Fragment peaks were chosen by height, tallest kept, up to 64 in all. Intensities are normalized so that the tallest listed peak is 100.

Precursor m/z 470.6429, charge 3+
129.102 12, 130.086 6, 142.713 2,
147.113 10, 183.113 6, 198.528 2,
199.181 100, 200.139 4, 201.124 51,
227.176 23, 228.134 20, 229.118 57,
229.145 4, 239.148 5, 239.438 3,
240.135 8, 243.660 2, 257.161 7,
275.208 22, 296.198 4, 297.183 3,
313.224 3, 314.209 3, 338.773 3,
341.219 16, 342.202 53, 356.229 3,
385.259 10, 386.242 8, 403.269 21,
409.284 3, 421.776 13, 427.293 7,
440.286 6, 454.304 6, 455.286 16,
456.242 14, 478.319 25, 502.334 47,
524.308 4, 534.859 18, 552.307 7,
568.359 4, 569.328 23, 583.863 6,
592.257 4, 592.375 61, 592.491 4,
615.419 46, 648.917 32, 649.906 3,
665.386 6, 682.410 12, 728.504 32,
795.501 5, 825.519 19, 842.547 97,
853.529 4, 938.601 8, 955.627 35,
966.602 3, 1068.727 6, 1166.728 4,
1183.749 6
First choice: IIDLINLLVQKK (confidence 99%)
Modified residues: none
Elemental formula: C66H120N16O17
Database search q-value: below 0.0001
Organism: Cellulophaga lytica
Observed mass: 1408.907 Da
Order taken from the database: none
Interpreted peaks:
147.11: y1
275.21: y2
403.27: y3
502.33: y4
615.42: y5
728.50: y6
842.55: y7
421.78: y7 2+
955.63: y8
478.32: y8 2+
1068.73: y9
534.86: y9 2+
1183.75: y10
592.38: y10 2+
648.92: y11 2+
227.18: b2
342.20: b3
455.29: b4
682.41: b6
795.50: b7
129.10: y1-H2O
130.09: y1-NH3
385.26: y3-H2O
386.24: y3-NH3
825.52: y7-NH3
938.60: y8-NH3
1166.73: y10-NH3
583.86: y10-NH3 2+
665.39: b6-NH3
199.18: a2
314.21: a3
427.29: a4
200.14: int IN-CO
201.12: int ID-CO
228.13: int IN
229.12: int ID
257.16: int QK
341.22: int LIN
356.23: int VQK
440.29: int NLLV
454.30: int LINL
456.24: int DLIN

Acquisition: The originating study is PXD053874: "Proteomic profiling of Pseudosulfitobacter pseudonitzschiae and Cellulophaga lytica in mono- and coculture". The study covers Cellulophaga lytica and Pseudosulfitobacter pseudonitzschiae. Sample details: material: cells from agar colonies; medium: RMAR agar (1.2% agar). For digestion, trypsin was used. The spectra come from Orbitrap Exploris 480, and fragmentation was by HCD.